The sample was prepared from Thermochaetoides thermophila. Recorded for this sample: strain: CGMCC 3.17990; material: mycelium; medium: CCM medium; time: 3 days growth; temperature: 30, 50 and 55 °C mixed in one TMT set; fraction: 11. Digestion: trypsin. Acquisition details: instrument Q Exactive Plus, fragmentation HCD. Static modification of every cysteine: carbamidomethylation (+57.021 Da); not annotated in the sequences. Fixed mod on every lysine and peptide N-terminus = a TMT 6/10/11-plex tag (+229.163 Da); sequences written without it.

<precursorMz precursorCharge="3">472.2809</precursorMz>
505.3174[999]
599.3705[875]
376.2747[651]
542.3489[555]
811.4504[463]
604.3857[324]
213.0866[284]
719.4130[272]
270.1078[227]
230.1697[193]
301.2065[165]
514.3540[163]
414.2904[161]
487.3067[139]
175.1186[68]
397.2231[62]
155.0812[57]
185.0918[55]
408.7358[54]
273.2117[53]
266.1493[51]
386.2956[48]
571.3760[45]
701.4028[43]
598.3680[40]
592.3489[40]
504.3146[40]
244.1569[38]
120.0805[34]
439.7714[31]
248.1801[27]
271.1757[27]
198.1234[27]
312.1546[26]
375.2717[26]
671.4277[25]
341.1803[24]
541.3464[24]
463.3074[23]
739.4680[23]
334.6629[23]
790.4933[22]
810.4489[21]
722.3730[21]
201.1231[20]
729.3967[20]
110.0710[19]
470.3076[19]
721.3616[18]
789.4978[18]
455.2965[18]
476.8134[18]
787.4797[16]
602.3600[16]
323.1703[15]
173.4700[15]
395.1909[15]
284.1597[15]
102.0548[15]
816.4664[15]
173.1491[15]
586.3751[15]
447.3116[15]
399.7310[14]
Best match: AIGAGPDVEK [0.99]
Modifications: only the fixed ones; Elemental formula: C57[13C]8H109N13[15N]2O19; Monoisotopic mass: 1413.8233 Da; Intensity explained: 86%; Protein's organism: Chaetomium thermophilum; Neutral mass: 1413.821 Da; Stretches of unproven order: G3-A4
Assignments: 376.2747 y1+ +K | 505.3174 y2+ +E | 604.3857 y3+ +V | 719.4130 y4+ +D | 816.4664 y5+ +P | 408.7358 y5++ | 301.2065 b1+ +A | 414.2904 b2+ +I | 542.3489 b4+ +GA | 599.3705 b5+ +G | 811.4504 b7+ +PD | 487.3067 y2-H2O+ | 244.1569 y2-H2O++ | 586.3751 y3-H2O+ | 701.4028 y4-H2O+ | 399.7310 y5-H2O++ | 273.2117 a1+ | 386.2956 a2+ | 514.3540 a4+ | 571.3760 a5+ | 155.0812 internal GP | 185.0918 internal PD-CO | 213.0866 internal PD | 270.1078 internal GPD | 312.1546 internal PDV | 102.0548 imm. E | 230.1697 intact tag